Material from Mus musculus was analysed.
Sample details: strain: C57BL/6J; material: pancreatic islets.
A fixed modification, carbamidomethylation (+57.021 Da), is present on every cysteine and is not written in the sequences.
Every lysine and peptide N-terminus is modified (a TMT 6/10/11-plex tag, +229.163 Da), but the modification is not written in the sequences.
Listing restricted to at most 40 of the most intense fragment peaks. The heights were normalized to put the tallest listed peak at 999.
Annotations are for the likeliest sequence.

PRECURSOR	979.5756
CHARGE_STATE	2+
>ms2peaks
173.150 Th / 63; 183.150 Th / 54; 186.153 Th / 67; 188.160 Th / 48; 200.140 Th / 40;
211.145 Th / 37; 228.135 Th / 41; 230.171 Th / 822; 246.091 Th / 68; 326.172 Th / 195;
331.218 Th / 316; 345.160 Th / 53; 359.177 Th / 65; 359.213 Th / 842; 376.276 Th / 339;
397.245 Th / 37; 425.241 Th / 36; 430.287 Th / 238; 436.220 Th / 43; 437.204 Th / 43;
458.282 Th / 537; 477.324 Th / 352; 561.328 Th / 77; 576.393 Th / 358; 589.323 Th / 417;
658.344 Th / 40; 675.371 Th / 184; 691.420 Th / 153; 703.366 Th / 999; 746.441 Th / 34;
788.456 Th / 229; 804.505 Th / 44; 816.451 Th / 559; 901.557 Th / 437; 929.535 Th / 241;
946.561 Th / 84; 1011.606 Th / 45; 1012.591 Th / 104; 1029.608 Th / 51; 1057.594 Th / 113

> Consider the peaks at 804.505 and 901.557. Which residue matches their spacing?
The two peaks differ by 97.052; this matches proline (P), residue mass 97.053.

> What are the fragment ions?
376.276 [y1] | 477.324 [y2] | 576.393 [y3] | 691.420 [y4] | 804.505 [y5] | 901.557 [y6] | 1029.608 [y7] | 359.213 [b1] | 458.282 [b2] | 589.323 [b3] | 703.366 [b4] | 816.451 [b5] | 929.535 [b6] | 1057.594 [b7] | 1011.606 [y7-H2O] | 1012.591 [y7-NH3] | 331.218 [a1] | 430.287 [a2] | 561.328 [a3] | 675.371 [a4] | 788.456 [a5] | 183.150 [int(PL-CO)] | 200.140 [int(NL-CO)] | 211.145 [int(PL)] | 228.135 [int(NL)] | 246.091 [int(MN)] | 326.172 [int(PLN[Deamidated])] | 345.160 [int(VMN)] | 359.177 [int(MNL)] | 425.241 [int(PLN[Deamidated]V)] | 230.171 [whole tag]

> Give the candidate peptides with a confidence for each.
EVMNLLQPLN[Deamidated]VTK (confidence 0.99)